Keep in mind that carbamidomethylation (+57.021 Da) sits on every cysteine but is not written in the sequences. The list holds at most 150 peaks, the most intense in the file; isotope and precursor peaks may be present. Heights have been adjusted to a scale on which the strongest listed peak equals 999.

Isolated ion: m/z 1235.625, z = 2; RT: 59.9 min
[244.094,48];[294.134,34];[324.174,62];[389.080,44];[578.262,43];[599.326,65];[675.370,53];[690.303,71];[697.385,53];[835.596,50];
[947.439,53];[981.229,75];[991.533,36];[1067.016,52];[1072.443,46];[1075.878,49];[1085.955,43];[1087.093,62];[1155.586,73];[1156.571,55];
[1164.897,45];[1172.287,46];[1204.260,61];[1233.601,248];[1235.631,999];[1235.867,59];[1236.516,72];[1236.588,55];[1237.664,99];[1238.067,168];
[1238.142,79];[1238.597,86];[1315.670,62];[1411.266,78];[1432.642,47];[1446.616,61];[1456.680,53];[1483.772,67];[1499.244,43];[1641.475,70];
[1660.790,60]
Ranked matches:
1. ALGIDNILGFDWPAPPSSEAMIR | 0.60
Neutral mass: 2469.235 Da
Annotated peaks:
b7 697.39
y11 1155.59
p²⁺ 1235.63
b12 1315.67
y13 1456.68
b14 1483.77
y15 1660.79

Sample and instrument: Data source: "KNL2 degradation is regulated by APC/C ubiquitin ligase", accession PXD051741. Derived from Arabidopsis thaliana. The sample: extract: IgG bead affinity purification, in-gel tryptic digest. Peptides were produced with trypsin as the protease. The instrument in this experiment was maXis.